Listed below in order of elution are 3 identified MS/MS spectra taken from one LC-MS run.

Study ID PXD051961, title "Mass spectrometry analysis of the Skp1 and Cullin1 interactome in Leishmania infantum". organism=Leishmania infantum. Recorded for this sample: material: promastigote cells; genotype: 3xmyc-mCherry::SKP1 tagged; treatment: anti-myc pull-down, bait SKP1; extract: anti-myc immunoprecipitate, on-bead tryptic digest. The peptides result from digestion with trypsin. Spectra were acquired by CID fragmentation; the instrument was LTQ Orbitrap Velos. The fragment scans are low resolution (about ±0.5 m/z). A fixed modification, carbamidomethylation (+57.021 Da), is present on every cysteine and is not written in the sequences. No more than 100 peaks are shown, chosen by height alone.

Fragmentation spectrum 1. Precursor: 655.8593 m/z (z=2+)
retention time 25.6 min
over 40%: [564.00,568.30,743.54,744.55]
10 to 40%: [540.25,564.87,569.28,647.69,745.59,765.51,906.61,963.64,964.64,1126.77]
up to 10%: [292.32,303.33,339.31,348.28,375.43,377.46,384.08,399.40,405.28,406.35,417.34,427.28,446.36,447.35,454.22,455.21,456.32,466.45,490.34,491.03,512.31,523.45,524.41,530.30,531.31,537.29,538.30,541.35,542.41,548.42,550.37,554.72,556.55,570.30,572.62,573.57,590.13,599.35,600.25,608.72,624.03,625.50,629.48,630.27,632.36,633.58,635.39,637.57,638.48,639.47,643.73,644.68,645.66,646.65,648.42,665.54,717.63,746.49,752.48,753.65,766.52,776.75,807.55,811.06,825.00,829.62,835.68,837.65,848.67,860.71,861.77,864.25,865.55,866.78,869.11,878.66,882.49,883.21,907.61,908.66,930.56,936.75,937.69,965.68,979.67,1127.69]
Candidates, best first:
#1 IAYGYPSLATVR, probability 0.99
Precursor error: +0.8 ppm; Share of listed intensity explained: 62%
Marked peaks:
375.43,y3
446.36,y4
743.54,y7
906.61,y8
963.64,y9
1126.77,y10
564.00,y10^2
348.28,b3
405.28,b4
568.30,b5
665.54,b6
752.48,b7
629.48,y6-NH3
550.37,b5-H2O
540.25,a5
406.35,b4 isotope
447.35,y4 isotope
569.28,b5 isotope
744.55,y7 isotope
907.61,y8 isotope
964.64,y9 isotope
1127.69,y10 isotope

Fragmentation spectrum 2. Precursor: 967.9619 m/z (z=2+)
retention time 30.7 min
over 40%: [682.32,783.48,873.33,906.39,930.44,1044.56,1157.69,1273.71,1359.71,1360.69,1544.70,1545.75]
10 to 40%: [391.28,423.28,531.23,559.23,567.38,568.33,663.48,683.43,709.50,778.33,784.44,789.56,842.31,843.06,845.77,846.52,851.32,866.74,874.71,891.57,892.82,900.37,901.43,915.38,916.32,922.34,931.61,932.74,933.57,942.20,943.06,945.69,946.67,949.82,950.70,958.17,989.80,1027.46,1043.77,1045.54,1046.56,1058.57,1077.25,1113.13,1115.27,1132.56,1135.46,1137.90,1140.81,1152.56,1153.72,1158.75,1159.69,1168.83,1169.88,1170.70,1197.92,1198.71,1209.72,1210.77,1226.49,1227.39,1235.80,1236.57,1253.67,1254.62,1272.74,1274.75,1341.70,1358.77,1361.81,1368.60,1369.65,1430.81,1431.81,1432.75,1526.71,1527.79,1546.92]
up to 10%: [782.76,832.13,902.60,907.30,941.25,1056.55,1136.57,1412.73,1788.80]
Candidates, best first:
#1 YAGVNASDLNFTN(deam)GSYLK, probability 0.98
Precursor error: +1.8 ppm; Share of listed intensity explained: 49%
Marked peaks:
423.28,y3
567.38,y5
682.32,y6
783.48,y7
930.44,y8
1044.56,y9
1157.69,y10
1272.74,y11
1359.71,y12
1430.81,y13
1544.70,y14
391.28,b4
663.48,b7
778.33,b8
891.57,b9
1152.56,b11
1253.67,b12
1368.60,b13
1788.80,b17
1341.70,y12-H2O
1412.73,y13-H2O
559.23,b6-NH3
568.33,y5 isotope
683.43,y6 isotope
784.44,y7 isotope
931.61,y8 isotope
1045.54,y9 isotope
1153.72,b11 isotope
1158.75,y10 isotope
1254.62,b12 isotope
1360.69,y12 isotope
1369.65,b13 isotope
1431.81,y13 isotope
1545.75,y14 isotope

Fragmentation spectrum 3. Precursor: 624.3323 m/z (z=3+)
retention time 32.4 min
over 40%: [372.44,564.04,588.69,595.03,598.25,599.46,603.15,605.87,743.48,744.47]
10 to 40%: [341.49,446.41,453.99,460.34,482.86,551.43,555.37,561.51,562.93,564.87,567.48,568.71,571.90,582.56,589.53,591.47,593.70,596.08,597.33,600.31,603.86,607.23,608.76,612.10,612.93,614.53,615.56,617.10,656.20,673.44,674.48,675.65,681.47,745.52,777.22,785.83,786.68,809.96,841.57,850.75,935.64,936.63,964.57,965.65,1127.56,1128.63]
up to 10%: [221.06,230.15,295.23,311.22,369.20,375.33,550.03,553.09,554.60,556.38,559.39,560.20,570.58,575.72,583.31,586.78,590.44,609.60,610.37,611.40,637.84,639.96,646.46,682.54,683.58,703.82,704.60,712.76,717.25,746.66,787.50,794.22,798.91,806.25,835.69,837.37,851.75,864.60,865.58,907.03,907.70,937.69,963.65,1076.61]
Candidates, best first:
#1 AVEPYIAYGYPSLATVR at M+1, probability 0.99
Share of listed intensity explained: 30%
Marked peaks:
375.33,y3
446.41,y4
559.39,y5
646.46,y6
743.48,y7
372.44,y7^2
453.99,y8^2
963.65,y9
564.04,y10^2
850.75,y15^2
673.44,b6
744.47,b7
907.70,b8
964.57,b9
1127.56,b10
612.93,b11^2
798.91,b15^2
656.20,y12^2 or b12^2
674.48,b6 isotope
745.52,b7 isotope
965.65,b9 isotope
1128.63,b10 isotope